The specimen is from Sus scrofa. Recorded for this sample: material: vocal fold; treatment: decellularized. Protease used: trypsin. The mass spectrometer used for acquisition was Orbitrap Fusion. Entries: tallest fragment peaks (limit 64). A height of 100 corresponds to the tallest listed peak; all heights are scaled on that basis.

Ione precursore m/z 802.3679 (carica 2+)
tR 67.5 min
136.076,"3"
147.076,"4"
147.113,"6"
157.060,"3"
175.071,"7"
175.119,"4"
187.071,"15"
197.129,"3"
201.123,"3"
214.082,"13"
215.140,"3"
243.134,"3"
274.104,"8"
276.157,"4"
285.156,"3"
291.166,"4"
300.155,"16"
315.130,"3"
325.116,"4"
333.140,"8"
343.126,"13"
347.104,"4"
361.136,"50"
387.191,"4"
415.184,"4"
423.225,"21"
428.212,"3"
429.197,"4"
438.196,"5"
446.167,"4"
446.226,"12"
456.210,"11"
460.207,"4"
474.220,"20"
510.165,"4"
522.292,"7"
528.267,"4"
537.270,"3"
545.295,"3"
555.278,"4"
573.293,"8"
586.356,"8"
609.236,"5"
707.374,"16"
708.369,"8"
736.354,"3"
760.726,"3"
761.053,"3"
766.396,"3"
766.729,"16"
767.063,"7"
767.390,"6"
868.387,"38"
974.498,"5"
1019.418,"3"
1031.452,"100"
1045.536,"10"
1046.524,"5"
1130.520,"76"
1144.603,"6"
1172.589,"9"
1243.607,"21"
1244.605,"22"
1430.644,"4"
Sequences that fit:
1. SSGEIVYC[+58.0055]GQVFEK	0.99
Molecular formula: C70H106N16O25S
Monoisotopic mass: 1602.7236 Da
Precursor mass error: -1.4 ppm
Species: Sus scrofa
Precursor neutral mass: 1602.721 Da
Order taken from the database: G3-E4, G9-Q10
Annotated peaks: 147.113 y1, 276.157 y2, 423.225 y3, 522.292 y4, 707.374 y6, 868.387 y7, 1031.452 y8, 1130.520 y9, 1243.607 y10, 175.071 b2, 361.136 b4, 474.220 b5, 573.293 b6, 736.354 b7, 157.060 b2-H2O, 214.082 b3-H2O, 343.126 b4-H2O, 456.210 b5-H2O, 555.278 b6-H2O, 147.076 a2, 333.140 a4, 446.226 a5, 545.295 a6, 187.071 int. GE, 215.140 int. EI-CO, 243.134 int. EI, 274.104 int. SGE, 285.156 int. GQV, 300.155 int. GEI, 347.104 int. C[+58.0055]GQ, 387.191 int. SGEI, 510.165 int. YC[+58.0055]GQ, 136.076 imm. Y, 1244.605 y10 13C